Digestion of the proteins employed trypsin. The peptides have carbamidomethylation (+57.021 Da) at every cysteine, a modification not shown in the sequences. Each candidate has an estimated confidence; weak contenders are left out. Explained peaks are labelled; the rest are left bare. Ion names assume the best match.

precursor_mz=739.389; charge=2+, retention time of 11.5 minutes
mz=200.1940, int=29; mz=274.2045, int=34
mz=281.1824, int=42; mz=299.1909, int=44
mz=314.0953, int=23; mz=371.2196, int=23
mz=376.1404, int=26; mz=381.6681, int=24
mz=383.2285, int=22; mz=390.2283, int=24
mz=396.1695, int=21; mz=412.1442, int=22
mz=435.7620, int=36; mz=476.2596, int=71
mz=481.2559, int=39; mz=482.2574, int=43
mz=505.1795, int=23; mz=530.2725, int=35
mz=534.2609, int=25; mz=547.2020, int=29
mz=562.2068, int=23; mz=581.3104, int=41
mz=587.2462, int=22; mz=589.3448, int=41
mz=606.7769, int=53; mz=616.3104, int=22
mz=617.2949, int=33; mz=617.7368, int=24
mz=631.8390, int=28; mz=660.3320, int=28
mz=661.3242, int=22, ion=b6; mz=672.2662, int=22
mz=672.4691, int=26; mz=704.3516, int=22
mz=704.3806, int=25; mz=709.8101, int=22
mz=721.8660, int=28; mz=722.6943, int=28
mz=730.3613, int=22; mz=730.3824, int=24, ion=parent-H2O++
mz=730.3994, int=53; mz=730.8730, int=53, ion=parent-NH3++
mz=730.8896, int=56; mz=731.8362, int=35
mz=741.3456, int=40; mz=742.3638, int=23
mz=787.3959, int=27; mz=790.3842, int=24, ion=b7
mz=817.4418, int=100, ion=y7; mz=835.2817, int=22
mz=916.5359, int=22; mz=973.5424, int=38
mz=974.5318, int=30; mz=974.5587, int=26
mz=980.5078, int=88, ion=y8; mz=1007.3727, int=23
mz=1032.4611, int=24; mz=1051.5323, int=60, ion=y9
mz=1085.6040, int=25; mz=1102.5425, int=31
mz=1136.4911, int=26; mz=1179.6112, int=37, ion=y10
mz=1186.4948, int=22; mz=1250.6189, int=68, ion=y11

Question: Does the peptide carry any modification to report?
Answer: Negative.

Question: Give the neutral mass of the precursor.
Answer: 1476.763 Da, where the mass equals 2 times (m/z − 1.00728).

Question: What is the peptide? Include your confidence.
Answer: QVAQAYEVLSDVR [high]

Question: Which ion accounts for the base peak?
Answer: m/z 817.4418 is y7: the last 7 residues (EVLSDVR), charge 1+.

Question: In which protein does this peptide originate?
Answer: DnaJ homolog subfamily B member 3 (Dnajb3, O35723), residues 48 to 60.